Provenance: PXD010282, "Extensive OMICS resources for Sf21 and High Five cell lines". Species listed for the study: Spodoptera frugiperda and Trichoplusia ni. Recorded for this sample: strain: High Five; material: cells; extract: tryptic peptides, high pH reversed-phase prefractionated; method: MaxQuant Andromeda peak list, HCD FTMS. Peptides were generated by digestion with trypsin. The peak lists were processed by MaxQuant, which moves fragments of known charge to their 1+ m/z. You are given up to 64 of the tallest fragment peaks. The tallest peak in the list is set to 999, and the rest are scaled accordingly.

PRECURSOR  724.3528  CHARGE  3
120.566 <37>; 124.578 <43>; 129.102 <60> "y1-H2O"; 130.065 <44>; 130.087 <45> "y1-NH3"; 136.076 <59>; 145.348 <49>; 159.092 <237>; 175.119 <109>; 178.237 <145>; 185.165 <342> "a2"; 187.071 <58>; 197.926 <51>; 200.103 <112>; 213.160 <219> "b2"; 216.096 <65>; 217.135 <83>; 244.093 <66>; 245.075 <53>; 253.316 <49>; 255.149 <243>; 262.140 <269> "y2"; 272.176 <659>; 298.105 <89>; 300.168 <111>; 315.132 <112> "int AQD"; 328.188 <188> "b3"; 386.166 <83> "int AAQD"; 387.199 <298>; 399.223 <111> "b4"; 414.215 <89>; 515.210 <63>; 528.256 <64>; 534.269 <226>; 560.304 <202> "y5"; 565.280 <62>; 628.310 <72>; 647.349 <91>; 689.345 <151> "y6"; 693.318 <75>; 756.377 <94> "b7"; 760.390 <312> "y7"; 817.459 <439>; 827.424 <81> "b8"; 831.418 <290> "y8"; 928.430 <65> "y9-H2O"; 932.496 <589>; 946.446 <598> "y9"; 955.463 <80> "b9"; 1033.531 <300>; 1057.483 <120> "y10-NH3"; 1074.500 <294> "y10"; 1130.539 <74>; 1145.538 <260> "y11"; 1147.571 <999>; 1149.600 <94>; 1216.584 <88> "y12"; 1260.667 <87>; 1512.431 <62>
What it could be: {"VLDALDEAQAAQDAAENAIDK": "99%"}
PTMs: none
Calculated mass: 2170.0390 Da
Precursor error: -1.1 ppm
Share of listed intensity explained: 40%
Bond coverage: 14 of 20
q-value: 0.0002
Source protein: Laminin subunit beta-2 (LOC113508286, A0A7E5X3R8)
Taxon: Trichoplusia ni
Order not shown by the fragments: V1-L2, L5-E7, N17-I19, D20-K21